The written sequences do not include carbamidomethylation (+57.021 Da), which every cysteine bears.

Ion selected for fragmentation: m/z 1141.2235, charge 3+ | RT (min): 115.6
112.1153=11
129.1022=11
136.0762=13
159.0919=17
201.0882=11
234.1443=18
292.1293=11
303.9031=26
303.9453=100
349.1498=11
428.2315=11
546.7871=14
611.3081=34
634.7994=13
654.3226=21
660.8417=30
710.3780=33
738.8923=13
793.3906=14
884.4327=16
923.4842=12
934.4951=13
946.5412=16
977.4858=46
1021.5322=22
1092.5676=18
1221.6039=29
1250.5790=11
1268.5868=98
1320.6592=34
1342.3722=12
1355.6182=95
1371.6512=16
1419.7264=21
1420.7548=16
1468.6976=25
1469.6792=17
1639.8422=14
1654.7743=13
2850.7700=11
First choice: DIPRVEPDVAEVVGYQWLSPSEATECFLSK (confidence 0.99)
Mods: only the fixed ones | Precursor mass error: -1.8 ppm | Bonds covered: 15 of 29 | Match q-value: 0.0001 | Protein match: Acyl-coenzyme A diphosphatase NUDT19 (Nudt19, P11930) | Residues: 202-231 | Taxon: Mus musculus
Identified fragments:
y(1)-H2O 129.1022
imm(Y) 136.0762
imm(W) 159.0919
int(AE) 201.0882
y(2) 234.1443
int(YQ) 292.1293
int(GYQ) 349.1498
int(QWL) 428.2315
b(10)^2 546.7871
b(11)^2 611.3081
y(11)^2 634.7994
y(5) 654.3226
b(12)^2 660.8417
b(6) 710.3780
b(14)^2 738.8923
y(7) 884.4327
b(17)^2 977.4858
b(9) 1021.5322
b(10) 1092.5676
b(11) 1221.6039
y(11)-H2O 1250.5790
y(11) 1268.5868
b(12) 1320.6592
y(12) 1355.6182
b(13) 1419.7264
y(13) 1468.6976
b(15) 1639.8422
y(14) 1654.7743

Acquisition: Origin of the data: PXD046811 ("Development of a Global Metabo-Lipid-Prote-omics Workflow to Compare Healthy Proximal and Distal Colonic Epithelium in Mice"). The sample comes from Mus musculus. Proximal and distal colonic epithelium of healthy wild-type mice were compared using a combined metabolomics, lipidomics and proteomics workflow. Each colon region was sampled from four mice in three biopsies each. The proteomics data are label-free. Sample details: genotype: wild type; health: healthy. Protease: trypsin. Instrument: Q Exactive HF-X; fragmentation: HCD.